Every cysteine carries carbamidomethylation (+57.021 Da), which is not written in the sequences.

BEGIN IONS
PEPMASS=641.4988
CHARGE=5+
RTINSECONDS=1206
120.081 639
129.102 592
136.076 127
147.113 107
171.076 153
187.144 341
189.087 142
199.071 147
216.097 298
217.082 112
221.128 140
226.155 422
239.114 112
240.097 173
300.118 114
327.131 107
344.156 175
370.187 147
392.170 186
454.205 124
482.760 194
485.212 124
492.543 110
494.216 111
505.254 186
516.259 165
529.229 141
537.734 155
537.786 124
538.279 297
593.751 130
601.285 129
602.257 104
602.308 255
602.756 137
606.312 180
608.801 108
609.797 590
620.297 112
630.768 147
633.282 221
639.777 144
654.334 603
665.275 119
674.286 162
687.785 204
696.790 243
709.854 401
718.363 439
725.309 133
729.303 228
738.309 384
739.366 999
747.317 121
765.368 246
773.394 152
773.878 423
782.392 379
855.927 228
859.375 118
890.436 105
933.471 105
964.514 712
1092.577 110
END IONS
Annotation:
392.170 → y3+ +CGR
505.254 → y4+ +L
739.366 → y6+ +PH
370.187 → y6++
964.514 → y8+ +PK
482.760 → y8++
1092.577 → y9+ +Q
654.334 → y11++ +SQ
718.363 → y12++ +Q
782.392 → y13++ +Q
855.927 → y14++ +F
217.082 → b2+ +ES
696.790 → b13++
747.317 → b14++ +T
538.279 → y9-NH3++
602.308 → y10-NH3++
709.854 → y12-NH3++
773.394 → y13-H2O++
773.878 → y13-NH3++
199.071 → b2-H2O+
300.118 → b3-H2O+
859.375 → b8-H2O+
494.216 → b9-H2O++
537.734 → b10-H2O++
602.257 → b11-H2O++
630.768 → b12-H2O++
687.785 → b13-H2O++
738.309 → b14-H2O++
189.087 → a2+
216.097 → SQ internal
226.155 → PK internal
239.114 → HT internal
344.156 → QQS internal
454.205 → HTSQ internal
120.081 → immonium F
602.756 → b11-H2O++ iso1
Shortlist:
#1 ESTPHHTSQSEGNTFQQSQQPKPHLCGR	0.90
Monoisotopic mass: 3202.4599 Da | From protein: Radial spoke head protein 4 homolog A (RSPH4A, Q5TD94) | Position in protein: 136-163 | Species: Homo sapiens | Order not shown by the fragments: E1-S2, T3-N13, S18-Q19, P21-K22, P23-H24, C26-R28

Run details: The specimen is from Homo sapiens. Sample details: clinical group: histologically normal; time: fetal; material: heart; extract: basic reversed-phase peptide fractionation; method: basic reversed-phase fractionation, LTQ Orbitrap Elite; fraction: 10. Protease: trypsin. Fragmentation mode: HCD.